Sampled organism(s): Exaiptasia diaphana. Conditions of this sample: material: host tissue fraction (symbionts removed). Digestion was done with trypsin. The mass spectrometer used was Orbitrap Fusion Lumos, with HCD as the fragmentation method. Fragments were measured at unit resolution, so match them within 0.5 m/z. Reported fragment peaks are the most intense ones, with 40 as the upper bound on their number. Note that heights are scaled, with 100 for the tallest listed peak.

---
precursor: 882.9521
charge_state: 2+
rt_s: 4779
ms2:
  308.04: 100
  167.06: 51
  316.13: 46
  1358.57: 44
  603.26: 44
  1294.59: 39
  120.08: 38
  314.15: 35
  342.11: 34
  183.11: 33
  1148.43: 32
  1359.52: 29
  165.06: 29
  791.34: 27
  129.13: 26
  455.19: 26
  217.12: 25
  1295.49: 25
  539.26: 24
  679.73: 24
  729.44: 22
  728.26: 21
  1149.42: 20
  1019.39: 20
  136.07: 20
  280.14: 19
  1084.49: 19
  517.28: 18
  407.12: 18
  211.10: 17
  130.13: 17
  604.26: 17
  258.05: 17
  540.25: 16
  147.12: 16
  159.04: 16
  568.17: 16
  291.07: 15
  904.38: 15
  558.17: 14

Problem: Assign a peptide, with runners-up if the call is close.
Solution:
1) FC[Carbamidomethyl]VPIEDISTPM[Oxidation]VLK, probability 0.99

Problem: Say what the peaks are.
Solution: 147.12 (y1); 280.14 (a2); 308.04 (b2); 342.11 (y3-NH3); 407.12 (b3); 603.26 (y5); 604.26 (y5 M+1); 679.73 (y12^2); 728.26 (b6-H2O); 729.44 (y13^2); 791.34 (y7); 904.38 (y8); 1019.39 (y9); 1148.43 (y10); 1149.42 (y10 M+1); 1358.57 (y12); 1359.52 (y12 M+1)

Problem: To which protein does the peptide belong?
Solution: C2 domain-containing protein (A0A913Y428), residues 179 to 193; number of other genes with the same peptide: 5.